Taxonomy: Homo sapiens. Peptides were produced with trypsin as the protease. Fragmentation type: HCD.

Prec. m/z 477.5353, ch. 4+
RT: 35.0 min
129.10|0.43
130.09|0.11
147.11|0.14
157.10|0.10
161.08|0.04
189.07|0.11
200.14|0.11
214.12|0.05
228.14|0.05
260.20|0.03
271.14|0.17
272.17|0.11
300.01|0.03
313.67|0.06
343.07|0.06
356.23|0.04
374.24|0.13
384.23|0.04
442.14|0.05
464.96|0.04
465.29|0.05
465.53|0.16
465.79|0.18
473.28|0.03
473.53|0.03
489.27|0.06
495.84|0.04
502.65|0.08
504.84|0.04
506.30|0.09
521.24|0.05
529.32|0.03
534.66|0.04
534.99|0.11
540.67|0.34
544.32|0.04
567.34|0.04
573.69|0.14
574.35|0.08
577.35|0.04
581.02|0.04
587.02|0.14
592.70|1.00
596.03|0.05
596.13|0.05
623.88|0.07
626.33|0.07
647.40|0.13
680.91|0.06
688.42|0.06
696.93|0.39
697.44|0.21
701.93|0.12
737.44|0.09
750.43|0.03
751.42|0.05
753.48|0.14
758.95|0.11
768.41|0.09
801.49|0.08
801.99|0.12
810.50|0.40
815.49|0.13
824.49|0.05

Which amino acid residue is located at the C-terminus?
Residue: lysine (K).

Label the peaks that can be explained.
y1 (147.11) | y2 (260.20) | y3 (374.24) | y4 (489.27) | y5 (626.33) | y5 2+ (313.67) | y7 (768.41) | y11 2+ (647.40) | y12 2+ (696.93) | y12 3+ (464.96) | y13 2+ (753.48) | y13 3+ (502.65) | y14 2+ (810.50) | y14 3+ (540.67) | y15 3+ (573.69) | y16 3+ (592.70) | b2 (189.07) | y1-H2O (129.10) | y1-NH3 (130.09) | y3-H2O (356.23) | y12-NH3 2+ (688.42) | y14-H2O 2+ (801.49) | y14-NH3 2+ (801.99) | a2 (161.08) | precursor-NH3 4+ (473.28) | int(GV) (157.10) | int(NI-CO) (200.14) | int(VN) (214.12) | int(NI) (228.14) | int(GVN) (271.14) | int(GVNI) (384.23) | y12 3+ isotope (465.29) | precursor-NH3 4+ isotope (473.53)

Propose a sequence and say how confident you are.
MGVNIVKRKLAAHDNLK
ID confidence: 99%

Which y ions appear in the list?
y1, y2, y3, y4, y5, y7, y11, y12, y13, y14, y15 and y16.